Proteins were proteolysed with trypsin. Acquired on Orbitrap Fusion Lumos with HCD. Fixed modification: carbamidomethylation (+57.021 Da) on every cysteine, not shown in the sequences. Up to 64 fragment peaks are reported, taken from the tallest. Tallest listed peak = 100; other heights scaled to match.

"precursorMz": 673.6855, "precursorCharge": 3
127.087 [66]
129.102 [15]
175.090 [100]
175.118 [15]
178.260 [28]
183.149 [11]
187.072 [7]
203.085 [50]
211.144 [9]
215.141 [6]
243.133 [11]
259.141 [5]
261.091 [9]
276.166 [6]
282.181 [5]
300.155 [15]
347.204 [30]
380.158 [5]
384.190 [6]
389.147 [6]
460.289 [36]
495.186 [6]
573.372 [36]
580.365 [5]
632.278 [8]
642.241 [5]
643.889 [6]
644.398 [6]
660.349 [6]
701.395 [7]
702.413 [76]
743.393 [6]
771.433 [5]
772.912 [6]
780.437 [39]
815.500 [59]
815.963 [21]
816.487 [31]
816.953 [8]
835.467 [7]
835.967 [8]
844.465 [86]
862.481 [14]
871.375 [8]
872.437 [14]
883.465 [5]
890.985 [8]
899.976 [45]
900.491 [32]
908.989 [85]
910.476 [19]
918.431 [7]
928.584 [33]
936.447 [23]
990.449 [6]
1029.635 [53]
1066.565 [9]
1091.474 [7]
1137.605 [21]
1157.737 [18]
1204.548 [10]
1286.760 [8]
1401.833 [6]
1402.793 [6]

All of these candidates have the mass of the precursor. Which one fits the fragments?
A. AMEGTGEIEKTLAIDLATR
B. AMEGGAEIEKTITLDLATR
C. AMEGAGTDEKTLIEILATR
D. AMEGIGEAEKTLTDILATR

AMEGAGTDEKTLIEILATR, labeled C.

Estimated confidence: 99%
Fragment assignments:
- 175.090: a2
- 844.465: y16(2+)
- 908.989: y17(2+)
- 702.413: y6
- 815.500: y7
- 1029.635: y9
- 203.085: b2
- 899.976: y17-H2O(2+)
- 780.437: y14(2+)
- 460.289: y4
- 573.372: y5
- 928.584: y8
- 347.204: y3
- 815.963: y15(2+)
- 1157.737: y10
- 175.118: y1
- 872.437: b17(2+)
- 243.133: int(IE)
- 1204.548: b12
- 261.091: int(ME)
- 1286.760: y11
- 835.967: y16-H2O(2+) 13C
- 187.072: int(EG)
- 1091.474: b11
- 701.395: y12(2+)
- 835.467: y16-H2O(2+)
- 215.141: int(TL)
- 276.166: y2
- 389.147: b4
- 643.889: y11(2+)
- 259.141: y2-NH3
- 771.433: y14-H2O(2+)